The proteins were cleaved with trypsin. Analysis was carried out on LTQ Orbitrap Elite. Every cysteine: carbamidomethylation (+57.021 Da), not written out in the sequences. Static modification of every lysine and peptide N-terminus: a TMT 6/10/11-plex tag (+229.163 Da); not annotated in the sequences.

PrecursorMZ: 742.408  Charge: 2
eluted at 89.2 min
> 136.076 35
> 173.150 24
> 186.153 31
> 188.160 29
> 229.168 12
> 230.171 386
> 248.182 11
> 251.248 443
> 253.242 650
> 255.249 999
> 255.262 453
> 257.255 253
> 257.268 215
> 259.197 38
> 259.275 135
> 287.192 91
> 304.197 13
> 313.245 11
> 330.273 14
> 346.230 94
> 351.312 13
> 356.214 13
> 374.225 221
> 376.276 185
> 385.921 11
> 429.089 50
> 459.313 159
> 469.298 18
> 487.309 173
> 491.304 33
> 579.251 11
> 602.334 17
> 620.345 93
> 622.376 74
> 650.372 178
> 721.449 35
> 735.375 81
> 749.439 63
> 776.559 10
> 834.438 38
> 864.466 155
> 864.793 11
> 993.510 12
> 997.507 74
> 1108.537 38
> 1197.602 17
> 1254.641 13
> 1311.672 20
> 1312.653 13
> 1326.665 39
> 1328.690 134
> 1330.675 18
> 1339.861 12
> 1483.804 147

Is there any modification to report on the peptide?
Nope.

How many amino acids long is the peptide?
9 amino acid residues.

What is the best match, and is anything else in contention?
GSIYVDEDK
Estimated confidence: 99%
Not ruled out: none

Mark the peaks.
y1: 376.276
y2: 491.304
y3: 620.345
y4: 735.375
y5: 834.438
y6: 997.507
b1: 287.192
b2: 374.225
b3: 487.309
b4: 650.372
b5: 749.439
b6: 864.466
b7: 993.510
b8: 1108.537
y3-H2O: 602.334
b2-H2O: 356.214
b3-H2O: 469.298
a1: 259.197
a2: 346.230
a3: 459.313
a4: 622.376
a5: 721.449
prec: 1483.804
imm(Y): 136.076
cleaved tag: 230.171

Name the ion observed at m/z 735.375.
Ion: y4. m/z: 735.375. Corresponds to the last 4 residues (DEDK), charge 1+.

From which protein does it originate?
Prostamide/prostaglandin F synthase (A0A3Q2E1X1), residues 89 to 97.

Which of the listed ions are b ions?
b1, b2, b3, b4, b5, b6, b7 and b8.